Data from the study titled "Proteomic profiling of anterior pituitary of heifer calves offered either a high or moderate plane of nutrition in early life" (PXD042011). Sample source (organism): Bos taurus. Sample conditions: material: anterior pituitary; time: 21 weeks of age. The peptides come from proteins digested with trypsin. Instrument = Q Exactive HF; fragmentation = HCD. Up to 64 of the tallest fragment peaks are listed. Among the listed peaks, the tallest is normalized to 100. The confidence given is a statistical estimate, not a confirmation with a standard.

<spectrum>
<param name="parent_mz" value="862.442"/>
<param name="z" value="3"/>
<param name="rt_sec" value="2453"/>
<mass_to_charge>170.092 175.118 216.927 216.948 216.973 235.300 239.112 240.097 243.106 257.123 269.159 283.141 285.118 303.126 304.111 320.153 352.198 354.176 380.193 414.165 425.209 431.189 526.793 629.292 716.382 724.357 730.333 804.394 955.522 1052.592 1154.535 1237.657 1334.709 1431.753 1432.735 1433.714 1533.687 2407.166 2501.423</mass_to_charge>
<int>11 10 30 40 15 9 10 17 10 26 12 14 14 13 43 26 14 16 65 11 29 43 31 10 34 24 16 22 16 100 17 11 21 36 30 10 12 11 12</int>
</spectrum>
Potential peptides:
#1 SSQQPTTPQQAPPGQPPAATFIAHK (prob. 0.90)
Formula: C114H177N33O36
Theoretical neutral mass: 2584.3034 Da
Matched intensity: 51%
Backbone bonds with an ion: 9 of 24
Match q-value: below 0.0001
Protein match: Zinc finger CCCH-type containing 18 (ZC3H18, G3MX37)
Residues: 794-818
Species: Bos taurus
Order taken from the database: S1-Q3, P5-T6, P8-A11, G14-Q15, P17-K25
Fragment matches:
257.123  internal-QQ
285.118  b3-H2O
303.126  b3
354.176  internal-QQP
414.165  b4-NH3
425.209  internal-PQQA
431.189  b4
526.793  y10^2+
629.292  b6
716.382  y14^2+
730.333  b7
955.522  y9
1052.592  y10
1154.535  b11
1237.657  y12
1334.709  y13
1431.753  y14
1533.687  b15